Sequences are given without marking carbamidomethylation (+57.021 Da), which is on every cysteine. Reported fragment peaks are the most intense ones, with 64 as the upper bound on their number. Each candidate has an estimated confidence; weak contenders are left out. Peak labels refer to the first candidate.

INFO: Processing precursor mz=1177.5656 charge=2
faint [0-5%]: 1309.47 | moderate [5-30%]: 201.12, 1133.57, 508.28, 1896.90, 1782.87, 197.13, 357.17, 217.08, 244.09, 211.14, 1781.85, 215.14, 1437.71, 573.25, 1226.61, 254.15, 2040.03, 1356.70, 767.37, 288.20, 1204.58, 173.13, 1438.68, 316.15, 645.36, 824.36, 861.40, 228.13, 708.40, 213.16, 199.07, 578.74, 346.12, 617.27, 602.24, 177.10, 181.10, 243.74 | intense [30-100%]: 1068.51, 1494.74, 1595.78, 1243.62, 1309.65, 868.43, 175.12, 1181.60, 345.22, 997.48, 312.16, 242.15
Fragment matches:
- y1, 175.12
- y2, 288.20
- y3, 345.22
- y4, 508.28
- y6, 708.40
- y7, 868.43
- y8, 997.48
- y9, 1068.51
- y10, 1181.60
- y11, 1309.65
- y12, 1437.71
- y13, 1494.74
- y14, 1595.78
- y15, 1781.85
- y16, 1896.90
- b2, 217.08
- b5, 573.25
- b2-H2O, 199.07
- b3-H2O, 312.16
- int(SL-CO), 173.13
- int(TI-H2O), 197.13
- int(SL), 201.12
- int(TI), 215.14
- int(IQ), 242.15
- int(QD), 244.09
- int(IQD), 357.17
First choice: DTIQDWTGQQLAECSLYGIR
Match confidence: 90%
Theoretical neutral mass: 2353.1009 Da
Mass error: +6.7 ppm
Share of listed intensity explained: 72%
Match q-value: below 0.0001
From protein: Uncharacterized protein (PTTT1_LOCUS36188, A0A8J9X789)
Location: 22-41

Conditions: organism=Phaeodactylum tricornutum. Experimental condition: material: cells. The sample was digested using trypsin. These spectra were measured on Q Exactive Plus.